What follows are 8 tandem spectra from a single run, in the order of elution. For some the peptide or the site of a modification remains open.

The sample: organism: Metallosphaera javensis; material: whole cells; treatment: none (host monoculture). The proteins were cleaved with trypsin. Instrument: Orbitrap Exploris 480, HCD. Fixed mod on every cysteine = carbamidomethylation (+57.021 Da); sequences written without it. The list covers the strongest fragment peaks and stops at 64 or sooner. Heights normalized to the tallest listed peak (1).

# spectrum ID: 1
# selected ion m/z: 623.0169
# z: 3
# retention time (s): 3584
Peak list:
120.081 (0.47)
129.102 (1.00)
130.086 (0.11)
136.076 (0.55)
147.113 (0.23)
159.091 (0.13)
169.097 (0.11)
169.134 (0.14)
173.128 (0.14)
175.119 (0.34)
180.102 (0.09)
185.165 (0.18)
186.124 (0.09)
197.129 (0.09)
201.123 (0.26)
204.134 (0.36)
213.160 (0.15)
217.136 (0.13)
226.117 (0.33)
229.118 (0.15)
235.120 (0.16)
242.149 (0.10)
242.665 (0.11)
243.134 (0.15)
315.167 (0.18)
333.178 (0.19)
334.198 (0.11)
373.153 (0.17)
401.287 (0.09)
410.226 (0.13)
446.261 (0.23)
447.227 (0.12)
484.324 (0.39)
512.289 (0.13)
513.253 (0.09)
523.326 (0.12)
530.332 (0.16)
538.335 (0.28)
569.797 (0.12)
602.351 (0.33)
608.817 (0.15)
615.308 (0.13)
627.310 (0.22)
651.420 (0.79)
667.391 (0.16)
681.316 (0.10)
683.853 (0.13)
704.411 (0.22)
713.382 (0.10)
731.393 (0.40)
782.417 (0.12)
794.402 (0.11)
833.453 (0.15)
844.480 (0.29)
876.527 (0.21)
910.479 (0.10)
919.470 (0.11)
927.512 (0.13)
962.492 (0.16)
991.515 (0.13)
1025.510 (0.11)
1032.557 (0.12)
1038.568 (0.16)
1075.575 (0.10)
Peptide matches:
- K[Methyl]PGLQIPQM[Oxidation]IEGVLEGK (0.55)
Peak identities:
- y1-18, 129.102
- y1-17, 130.086
- y1, 147.113
- y2-18, 186.124
- b4-17(2+), 197.129
- y2, 204.134
- y3-18, 315.167
- y3, 333.178
- int PQM[Oxidation], 373.153
- y4, 446.261
- b9(2+), 512.289
- b5, 538.335
- y6, 602.351
- y11(2+), 608.817
- b6, 651.420
- y7-18, 713.382
- y7, 731.393
- y8, 844.480
- b8, 876.527
- y9-64, 927.512
- y9, 991.515

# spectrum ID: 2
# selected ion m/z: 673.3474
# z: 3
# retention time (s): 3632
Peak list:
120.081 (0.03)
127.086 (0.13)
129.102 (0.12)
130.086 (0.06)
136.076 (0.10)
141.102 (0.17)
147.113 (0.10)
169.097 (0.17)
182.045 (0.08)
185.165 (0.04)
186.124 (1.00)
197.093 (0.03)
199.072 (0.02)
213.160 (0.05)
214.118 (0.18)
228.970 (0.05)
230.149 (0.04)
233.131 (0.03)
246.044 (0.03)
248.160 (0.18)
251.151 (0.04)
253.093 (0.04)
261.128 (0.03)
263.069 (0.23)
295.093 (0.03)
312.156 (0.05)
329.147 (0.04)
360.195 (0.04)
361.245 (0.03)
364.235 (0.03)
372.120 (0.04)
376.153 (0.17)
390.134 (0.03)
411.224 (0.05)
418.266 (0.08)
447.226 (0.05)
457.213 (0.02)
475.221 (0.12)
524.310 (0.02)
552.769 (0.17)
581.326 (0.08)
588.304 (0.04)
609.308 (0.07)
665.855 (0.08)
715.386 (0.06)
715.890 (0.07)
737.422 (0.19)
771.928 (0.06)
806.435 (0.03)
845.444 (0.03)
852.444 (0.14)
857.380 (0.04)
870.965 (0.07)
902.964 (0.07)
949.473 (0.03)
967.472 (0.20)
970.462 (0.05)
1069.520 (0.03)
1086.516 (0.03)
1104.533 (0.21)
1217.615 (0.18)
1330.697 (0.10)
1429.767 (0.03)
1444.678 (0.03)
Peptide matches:
- NVDM[Oxidation]LVILHDN[Deamidated]GVYGLTK (0.99)
Peak identities:
- y1-18, 129.102
- y1-17, 130.086
- Imm-Y, 136.076
- y1, 147.113
- int LV-28, 185.165
- a2, 186.124
- b2-17, 197.093
- int LV, 213.160
- b2, 214.118
- y2-18, 230.149
- int M[Oxidation]L-28, 233.131
- y2, 248.160
- int LH, 251.151
- int HD, 253.093
- int M[Oxidation]L, 261.128
- int DM[Oxidation], 263.069
- b3, 329.147
- int M[Oxidation]LV, 360.195
- y3, 361.245
- int ILH, 364.235
- int DM[Oxidation]L, 376.153
- y4, 418.266
- int VDM[Oxidation]L, 475.221
- y10(2+), 552.769
- y5, 581.326
- y11(2+), 609.308
- y12(2+), 665.855
- y13(2+), 715.386
- y13(2+) M+1, 715.890
- y7, 737.422
- y14(2+), 771.928
- y15(2+), 845.444
- y8, 852.444
- y16-64(2+), 870.965
- y16(2+), 902.964
- y9-18, 949.473
- y9, 967.472
- y10-18, 1086.516
- y10, 1104.533
- y11, 1217.615
- y12, 1330.697
- y13, 1429.767

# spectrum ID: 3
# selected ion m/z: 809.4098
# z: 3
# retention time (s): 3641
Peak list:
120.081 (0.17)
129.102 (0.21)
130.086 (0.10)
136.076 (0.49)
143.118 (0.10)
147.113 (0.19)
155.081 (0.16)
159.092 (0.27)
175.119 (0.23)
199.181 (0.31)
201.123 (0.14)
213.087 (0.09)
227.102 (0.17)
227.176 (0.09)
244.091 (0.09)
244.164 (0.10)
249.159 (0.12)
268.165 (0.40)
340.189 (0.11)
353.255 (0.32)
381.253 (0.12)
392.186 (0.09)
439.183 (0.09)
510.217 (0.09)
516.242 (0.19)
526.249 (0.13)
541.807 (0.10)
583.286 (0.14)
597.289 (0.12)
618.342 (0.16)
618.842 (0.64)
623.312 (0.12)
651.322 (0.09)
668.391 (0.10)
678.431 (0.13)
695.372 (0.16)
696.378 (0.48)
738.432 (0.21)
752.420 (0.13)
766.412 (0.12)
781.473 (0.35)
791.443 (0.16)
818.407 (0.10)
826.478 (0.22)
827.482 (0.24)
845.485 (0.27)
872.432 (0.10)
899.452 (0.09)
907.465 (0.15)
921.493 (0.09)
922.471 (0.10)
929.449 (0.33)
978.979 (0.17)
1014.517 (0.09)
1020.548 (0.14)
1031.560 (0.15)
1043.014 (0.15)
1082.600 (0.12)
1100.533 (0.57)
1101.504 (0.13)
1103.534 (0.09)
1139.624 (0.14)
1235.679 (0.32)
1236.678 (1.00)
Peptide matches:
- LLN[Deamidated]GAVGGSRPVTAEMGWLPEDR (0.90)
Peak identities:
- Imm-W, 159.092
- y1, 175.119
- a2, 199.181
- b2, 227.176
- int N[Deamidated]GA, 244.091
- int LPE, 340.189
- y4, 516.242
- y7, 872.432
- b18(2+), 899.452
- y17(2+), 929.449
- y18(2+), 978.979
- y19(2+), 1014.517
- y20(2+), 1043.014
- y21(2+), 1100.533

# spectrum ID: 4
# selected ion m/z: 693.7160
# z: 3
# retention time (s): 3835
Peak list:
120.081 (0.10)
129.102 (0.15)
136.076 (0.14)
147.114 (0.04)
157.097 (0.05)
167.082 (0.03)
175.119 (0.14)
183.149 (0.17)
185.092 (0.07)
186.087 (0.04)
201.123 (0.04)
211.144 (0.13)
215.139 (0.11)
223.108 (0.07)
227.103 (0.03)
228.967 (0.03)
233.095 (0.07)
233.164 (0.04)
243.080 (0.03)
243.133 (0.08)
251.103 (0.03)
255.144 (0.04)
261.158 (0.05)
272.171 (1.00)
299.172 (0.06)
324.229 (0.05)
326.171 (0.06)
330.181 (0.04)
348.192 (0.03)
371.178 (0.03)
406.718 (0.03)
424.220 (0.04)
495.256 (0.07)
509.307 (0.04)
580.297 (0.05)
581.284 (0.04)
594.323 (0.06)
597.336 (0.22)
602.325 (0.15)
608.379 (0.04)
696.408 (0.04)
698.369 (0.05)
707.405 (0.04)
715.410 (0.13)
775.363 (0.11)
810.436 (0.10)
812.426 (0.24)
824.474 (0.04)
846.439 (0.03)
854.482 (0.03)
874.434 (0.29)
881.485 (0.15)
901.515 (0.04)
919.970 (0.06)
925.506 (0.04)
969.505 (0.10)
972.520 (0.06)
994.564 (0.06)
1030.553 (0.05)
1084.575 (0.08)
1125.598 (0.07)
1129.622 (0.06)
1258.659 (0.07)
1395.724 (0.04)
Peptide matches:
- KM[Oxidation]AEELGVPLLGQVPLDPR selected as M+1 (0.99)
Peak identities:
- y1, 175.119
- y2-17, 255.144
- y2, 272.171
- y5(2+), 299.172
- int PLL, 324.229
- int PLD, 326.171
- int PLLGQ, 509.307
- y5, 597.336
- int PLLGQV, 608.379
- y6, 696.408
- b7, 775.363
- b8-64, 810.436
- a8, 846.439
- b8, 874.434
- y8, 881.485
- y9, 994.564
- b10, 1084.575

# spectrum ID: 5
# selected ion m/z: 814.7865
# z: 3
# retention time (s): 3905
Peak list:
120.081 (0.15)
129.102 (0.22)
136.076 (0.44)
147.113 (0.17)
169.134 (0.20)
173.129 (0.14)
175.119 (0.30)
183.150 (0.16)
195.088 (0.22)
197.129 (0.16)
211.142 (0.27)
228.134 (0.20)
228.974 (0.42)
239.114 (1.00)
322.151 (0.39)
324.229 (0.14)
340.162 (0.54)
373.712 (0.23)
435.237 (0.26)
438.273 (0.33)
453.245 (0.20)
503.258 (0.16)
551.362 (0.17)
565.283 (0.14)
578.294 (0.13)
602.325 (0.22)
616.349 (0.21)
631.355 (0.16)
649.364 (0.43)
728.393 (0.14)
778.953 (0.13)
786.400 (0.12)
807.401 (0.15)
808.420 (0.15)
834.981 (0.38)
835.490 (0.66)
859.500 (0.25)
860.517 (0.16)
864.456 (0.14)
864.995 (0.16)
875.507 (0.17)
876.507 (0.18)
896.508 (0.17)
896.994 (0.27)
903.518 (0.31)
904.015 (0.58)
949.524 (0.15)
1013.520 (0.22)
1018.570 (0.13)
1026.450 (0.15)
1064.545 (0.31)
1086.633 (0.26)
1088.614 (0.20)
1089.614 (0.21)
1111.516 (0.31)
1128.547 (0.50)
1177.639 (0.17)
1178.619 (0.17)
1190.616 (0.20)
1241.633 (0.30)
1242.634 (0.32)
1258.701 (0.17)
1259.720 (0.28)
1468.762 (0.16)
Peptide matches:
- THTLPVPLLNILN[Deamidated]GGLHAGNM[Oxidation]LK selected as M+2 (0.90)
Peak identities:
- y1-18, 129.102
- y1, 147.113
- int GGL, 228.134
- b2, 239.114
- b3-18, 322.151
- int PLL, 324.229
- b3, 340.162
- b7(2+), 373.712
- b4-18, 435.237
- int PLLN, 438.273
- b4, 453.245
- y5, 578.294
- b6-18, 631.355
- b6, 649.364
- y7, 786.400
- b8, 859.500
- b17(2+), 896.508
- y10-64, 949.524
- y10, 1013.520
- y11-64, 1064.545
- b10, 1086.633
- y11-17, 1111.516
- y11, 1128.547
- y12-64, 1177.639
- y12, 1241.633
- y12 M+1, 1242.634
- y14, 1468.762

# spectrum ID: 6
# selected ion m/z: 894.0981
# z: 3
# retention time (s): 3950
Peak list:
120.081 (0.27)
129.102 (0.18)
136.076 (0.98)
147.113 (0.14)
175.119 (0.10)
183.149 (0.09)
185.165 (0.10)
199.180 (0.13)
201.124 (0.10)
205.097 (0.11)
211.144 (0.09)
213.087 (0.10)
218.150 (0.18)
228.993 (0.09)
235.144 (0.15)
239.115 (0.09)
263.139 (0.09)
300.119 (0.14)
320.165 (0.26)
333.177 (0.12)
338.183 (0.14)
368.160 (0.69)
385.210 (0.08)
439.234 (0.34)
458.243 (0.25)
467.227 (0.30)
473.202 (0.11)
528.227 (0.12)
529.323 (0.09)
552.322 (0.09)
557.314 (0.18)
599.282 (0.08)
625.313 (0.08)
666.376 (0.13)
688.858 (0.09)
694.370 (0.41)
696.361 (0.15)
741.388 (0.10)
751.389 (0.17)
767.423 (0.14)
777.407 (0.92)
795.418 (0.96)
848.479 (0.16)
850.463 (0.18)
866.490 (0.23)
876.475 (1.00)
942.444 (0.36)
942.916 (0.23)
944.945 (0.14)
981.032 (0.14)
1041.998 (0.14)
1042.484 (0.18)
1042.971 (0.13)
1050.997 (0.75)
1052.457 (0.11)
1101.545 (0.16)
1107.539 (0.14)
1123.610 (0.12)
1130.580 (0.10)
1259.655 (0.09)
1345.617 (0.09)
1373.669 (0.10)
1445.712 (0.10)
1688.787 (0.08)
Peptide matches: unassigned

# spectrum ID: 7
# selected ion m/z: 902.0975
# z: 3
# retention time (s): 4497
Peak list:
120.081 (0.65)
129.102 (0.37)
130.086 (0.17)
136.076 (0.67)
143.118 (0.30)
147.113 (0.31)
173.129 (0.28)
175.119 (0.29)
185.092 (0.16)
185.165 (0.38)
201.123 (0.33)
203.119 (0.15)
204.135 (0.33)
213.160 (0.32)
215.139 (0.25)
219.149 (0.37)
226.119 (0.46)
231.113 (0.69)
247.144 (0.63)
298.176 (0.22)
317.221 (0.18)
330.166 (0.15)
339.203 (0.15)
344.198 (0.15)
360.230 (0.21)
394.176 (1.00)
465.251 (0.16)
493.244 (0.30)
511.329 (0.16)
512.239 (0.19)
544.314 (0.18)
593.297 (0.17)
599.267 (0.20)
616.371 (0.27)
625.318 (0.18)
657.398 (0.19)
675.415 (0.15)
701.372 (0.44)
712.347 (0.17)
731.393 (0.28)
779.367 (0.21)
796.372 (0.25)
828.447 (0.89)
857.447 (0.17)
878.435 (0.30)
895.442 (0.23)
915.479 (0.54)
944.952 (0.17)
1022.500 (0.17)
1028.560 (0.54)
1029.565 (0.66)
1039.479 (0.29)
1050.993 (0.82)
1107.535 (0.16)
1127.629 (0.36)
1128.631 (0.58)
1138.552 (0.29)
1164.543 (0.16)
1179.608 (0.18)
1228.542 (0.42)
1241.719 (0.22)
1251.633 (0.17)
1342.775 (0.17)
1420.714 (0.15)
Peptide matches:
- MYK[Methyl]LMDVM[Oxidation]ADPQLVDTMVSVMEK (0.25)
- MYKLMD[Methyl]VM[Oxidation]ADPQLVDTMVSVMEK (0.15)
Too few site-determining ions to place the modification firmly.
Peak identities under the best match:
- y1-18, 129.102
- y1-17, 130.086
- Imm-Y, 136.076
- y1, 147.113
- y5, 593.297
- b6, 796.372
- b7, 895.442
- y9, 1039.479
- y10, 1138.552
- b10-64, 1164.543
- b10, 1228.542
- y11, 1251.633

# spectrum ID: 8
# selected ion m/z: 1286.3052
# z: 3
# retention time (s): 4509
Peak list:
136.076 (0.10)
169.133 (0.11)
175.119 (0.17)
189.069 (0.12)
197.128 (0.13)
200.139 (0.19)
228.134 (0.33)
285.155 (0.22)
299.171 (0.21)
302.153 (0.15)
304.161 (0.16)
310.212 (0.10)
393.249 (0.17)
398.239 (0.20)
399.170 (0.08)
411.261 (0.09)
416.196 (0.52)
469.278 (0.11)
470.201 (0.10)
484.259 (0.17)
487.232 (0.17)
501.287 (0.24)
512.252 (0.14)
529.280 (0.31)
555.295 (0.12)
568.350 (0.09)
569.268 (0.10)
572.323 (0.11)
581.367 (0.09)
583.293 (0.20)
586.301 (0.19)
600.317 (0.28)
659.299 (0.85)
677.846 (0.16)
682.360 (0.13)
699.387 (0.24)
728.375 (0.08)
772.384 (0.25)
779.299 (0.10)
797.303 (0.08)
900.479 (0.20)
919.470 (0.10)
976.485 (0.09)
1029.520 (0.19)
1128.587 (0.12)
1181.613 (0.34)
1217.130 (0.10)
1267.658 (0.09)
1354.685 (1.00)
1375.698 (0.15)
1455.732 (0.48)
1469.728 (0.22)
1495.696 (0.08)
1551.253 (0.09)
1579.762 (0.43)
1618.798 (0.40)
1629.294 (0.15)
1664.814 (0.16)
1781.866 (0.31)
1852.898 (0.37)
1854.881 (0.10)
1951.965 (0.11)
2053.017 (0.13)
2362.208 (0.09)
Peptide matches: not identified